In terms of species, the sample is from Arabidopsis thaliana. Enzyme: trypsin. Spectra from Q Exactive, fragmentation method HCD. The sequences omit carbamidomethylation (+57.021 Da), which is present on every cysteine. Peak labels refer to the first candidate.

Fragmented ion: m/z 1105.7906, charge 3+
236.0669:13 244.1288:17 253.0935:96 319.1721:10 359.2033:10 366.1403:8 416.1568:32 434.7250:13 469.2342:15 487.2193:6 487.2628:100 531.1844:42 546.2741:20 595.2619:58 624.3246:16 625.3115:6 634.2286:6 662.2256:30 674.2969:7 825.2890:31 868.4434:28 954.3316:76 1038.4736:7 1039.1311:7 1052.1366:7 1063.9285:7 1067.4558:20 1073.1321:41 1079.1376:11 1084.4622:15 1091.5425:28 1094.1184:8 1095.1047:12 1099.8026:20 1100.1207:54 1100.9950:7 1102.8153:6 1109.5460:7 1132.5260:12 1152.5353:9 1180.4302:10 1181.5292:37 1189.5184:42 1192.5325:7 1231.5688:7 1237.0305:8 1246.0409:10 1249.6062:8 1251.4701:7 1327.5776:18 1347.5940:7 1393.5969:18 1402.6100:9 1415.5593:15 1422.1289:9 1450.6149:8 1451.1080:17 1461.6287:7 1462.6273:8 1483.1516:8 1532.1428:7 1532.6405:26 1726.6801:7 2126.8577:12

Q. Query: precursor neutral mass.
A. The m/z less the proton mass (1.00728), all multiplied by 3, is 3314.350 Da.

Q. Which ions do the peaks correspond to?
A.
y3: 319.1721
y5: 487.2628
y6: 624.3246
y8: 868.4434
y8++: 434.7250
y11: 1189.5184
y11++: 595.2619
y13: 1347.5940
y13++: 674.2969
y14: 1461.6287
y22++: 1181.5292
y23++: 1246.0409
y24++: 1327.5776
y26++: 1450.6149
y27++: 1532.1428
y28+++: 1067.4558
b2: 253.0935
b3: 416.1568
b4: 531.1844
b5: 662.2256
b6: 825.2890
b7: 954.3316
b9: 1180.4302
b10: 1251.4701
b14: 1726.6801
b18: 2126.8577
b18++: 1063.9285
y9-H3PO4++: 469.2342
y11-H3PO4: 1091.5425
y11-H3PO4++: 546.2741
y13-H3PO4: 1249.6062
y13-H3PO4++: 625.3115
y22-H3PO4++: 1132.5260
y23-H2O++: 1237.0305
y27-H3PO4++: 1483.1516
a5: 634.2286
prec-H3PO4+++: 1073.1321
prec-CH4SO+++: 1084.4622
prec-NH3+++: 1100.1207
y26++ 13C: 1451.1080
y14 13C: 1462.6273

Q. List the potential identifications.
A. DHYDMYEPEANTM[Oxidation]LQNSAPGS[Phospho]PFHPAGSR - 0.99